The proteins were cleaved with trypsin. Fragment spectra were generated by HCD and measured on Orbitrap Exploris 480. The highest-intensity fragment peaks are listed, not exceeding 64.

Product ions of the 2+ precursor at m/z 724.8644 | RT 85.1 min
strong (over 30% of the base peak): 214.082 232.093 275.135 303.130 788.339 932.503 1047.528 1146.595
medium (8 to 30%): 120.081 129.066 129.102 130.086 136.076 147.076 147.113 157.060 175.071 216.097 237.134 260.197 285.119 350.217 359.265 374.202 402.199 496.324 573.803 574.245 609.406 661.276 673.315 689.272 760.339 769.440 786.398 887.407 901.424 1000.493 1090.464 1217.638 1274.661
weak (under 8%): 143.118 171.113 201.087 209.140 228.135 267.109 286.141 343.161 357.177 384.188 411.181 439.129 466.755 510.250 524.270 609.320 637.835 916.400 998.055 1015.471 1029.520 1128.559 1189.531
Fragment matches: y1 +K at 147.113, y2 +L at 260.197, y3 +V at 359.265, y4 +H at 496.324, y5 +L at 609.406, y6 +C(+57.02) at 769.440, y7 +Y at 932.503, y7^2+ at 466.755, y8 +D at 1047.528, y8^2+ at 524.270, y9 +V at 1146.595, y9^2+ at 573.803, y10 +A at 1217.638, y10^2+ at 609.320, y11 +G at 1274.661, y11^2+ at 637.835, b2 +SS at 175.071, b3 +G at 232.093, b4 +A at 303.130, b5 +V at 402.199, b10 at 1090.464, b11 +V at 1189.531, y1-18 at 129.102, y1-17 at 130.086, y8-18 at 1029.520, b2-18 at 157.060, b3-18 at 214.082, b4-18 at 285.119, b5-18 at 384.188, a2 at 147.076, a4 at 275.135, a5 at 374.202, GA internal at 129.066, AV-28 internal at 143.118, AV internal at 171.113, HV-28 internal at 209.140, SGA internal at 216.097, GAV internal at 228.135, HV internal at 237.134, AVD internal at 286.141, GAVD internal at 343.161, LHV internal at 350.217, C(+57.02)LH internal at 411.181, DYC(+57.02) internal at 439.129, C(+57.02)LHV internal at 510.250, YC(+57.02)LH internal at 574.245, imm. Y at 136.076
Best hit: SSGAVDYC(+57.02)LHVLK
Confidence: firm
Modifications: carbamidomethylation on C8
Elemental formula: C63H101N17O20S
Theoretical neutral mass: 1447.7129 Da
Explained intensity: 80%
Observed mass: 1447.714 Da
Specificity: one end was not made by the enzyme